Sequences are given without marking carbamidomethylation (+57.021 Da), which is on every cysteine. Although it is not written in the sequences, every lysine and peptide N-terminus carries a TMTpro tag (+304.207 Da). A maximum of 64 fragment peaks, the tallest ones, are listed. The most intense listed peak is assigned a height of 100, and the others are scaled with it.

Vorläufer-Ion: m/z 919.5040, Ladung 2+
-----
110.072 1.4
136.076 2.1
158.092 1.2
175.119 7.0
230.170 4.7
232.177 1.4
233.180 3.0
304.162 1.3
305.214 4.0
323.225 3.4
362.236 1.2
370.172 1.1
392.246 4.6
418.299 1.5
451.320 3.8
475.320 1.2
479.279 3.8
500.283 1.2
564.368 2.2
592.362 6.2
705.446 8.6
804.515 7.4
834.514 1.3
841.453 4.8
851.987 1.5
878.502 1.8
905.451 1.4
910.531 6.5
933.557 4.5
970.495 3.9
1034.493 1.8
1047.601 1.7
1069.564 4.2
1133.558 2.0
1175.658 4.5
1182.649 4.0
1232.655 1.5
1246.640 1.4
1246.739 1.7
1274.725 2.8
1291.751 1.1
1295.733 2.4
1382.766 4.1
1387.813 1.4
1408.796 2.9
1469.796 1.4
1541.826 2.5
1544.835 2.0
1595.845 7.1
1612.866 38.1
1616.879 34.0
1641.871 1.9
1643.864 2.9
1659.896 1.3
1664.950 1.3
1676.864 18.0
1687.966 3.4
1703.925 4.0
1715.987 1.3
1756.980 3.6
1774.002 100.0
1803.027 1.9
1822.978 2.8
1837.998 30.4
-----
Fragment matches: 158.09 [y1-NH3] | 175.12 [y1] | 304.16 [y2] | 305.21 [whole tag] | 392.25 [b1] | 479.28 [b2] | 500.28 [y4-CH4SO] | 564.37 [a3] | 592.36 [b3] | 705.45 [b4] | 804.52 [b5] | 841.45 [y7-CH4SO] | 905.45 [y7] | 933.56 [b6] | 970.50 [y8-CH4SO] | 1034.49 [y8] | 1047.60 [b7] | 1069.56 [y9-CH4SO] | 1133.56 [y9] | 1175.66 [b8] | 1182.65 [y10-CH4SO] | 1246.64 [y10] | 1246.74 [a9] | 1274.73 [b9] | 1295.73 [y11-CH4SO] | 1382.77 [y12-CH4SO] | 1387.81 [b10] | 1838.00 [parent]
What it could be:
- SSLLVENQVLM(ox)ER	confident
Molecular formula: C72[13C]7H137N19[15N]2O26S | Theoretical neutral mass: 1836.9940 Da | Matched intensity: 32% | Bonds covered: 12 of 12 | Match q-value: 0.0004 | Protein: Protein Hook homolog 3 (HOOK3, A0A9F2NB47) | Residues: 174-186 | Residues whose order the peaks leave open: none

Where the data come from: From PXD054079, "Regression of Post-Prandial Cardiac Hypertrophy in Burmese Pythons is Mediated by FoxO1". The sample analysed here came from Python bivittatus. The sample: material: heart ventricle tissue; mixed: pooled feeding timepoints (TMT multiplex). Proteins were subjected to digestion with trypsin. Instrument used: Q Exactive HF-X. Charge deconvolution was applied to those fragments whose charge was readable.